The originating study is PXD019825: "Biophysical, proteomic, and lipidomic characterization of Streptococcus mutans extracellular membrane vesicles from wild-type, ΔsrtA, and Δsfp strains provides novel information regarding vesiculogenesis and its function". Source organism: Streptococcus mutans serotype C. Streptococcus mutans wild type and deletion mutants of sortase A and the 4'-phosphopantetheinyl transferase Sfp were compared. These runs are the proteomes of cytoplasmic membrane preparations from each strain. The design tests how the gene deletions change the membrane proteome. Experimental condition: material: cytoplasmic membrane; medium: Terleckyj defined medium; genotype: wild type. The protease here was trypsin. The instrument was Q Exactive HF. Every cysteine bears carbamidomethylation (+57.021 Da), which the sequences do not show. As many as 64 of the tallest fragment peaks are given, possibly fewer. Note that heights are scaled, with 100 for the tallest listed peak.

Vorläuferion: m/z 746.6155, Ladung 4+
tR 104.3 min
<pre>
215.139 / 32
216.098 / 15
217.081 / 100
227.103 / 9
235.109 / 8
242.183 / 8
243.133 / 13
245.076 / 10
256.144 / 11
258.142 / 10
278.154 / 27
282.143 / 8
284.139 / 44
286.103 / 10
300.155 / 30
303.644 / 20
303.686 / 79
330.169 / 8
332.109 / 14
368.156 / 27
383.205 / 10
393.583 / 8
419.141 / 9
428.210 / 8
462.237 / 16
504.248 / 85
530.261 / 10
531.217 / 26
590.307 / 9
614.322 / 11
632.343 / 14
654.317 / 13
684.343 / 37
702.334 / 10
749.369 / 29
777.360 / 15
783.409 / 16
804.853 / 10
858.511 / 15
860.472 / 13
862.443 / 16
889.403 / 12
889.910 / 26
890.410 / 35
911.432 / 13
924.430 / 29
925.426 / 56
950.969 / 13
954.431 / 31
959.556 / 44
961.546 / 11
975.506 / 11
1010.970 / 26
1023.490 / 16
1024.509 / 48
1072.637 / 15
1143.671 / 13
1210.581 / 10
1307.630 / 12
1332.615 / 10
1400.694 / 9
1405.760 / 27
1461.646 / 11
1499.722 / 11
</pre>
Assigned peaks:
278.154 → y2
504.248 → y4
632.343 → y5
858.511 → y7
959.556 → y8
1072.637 → y9
1143.671 → y10
1405.760 → y12
860.472 → y15++
332.109 → b3
419.141 → b4
282.143 → internal TTP-H2O
300.155 → internal TTP
428.210 → internal PTTQ
Proposed peptides:
1. SDESSETTPTTQSQVDFALTILKPEMK (prob. 90%)
Mods: none
Elemental formula: C127H207N31O49S
Monoisotopic mass: 2982.4380 Da
Explained intensity: 24%
Backbone bonds with an ion: 11 of 26
Source protein: Peptidase T (pepT, Q8CWX9)
Order taken from the database: S1-E3, S5-Q12, S13-V15, D16-F17, P24-E25, M26-K27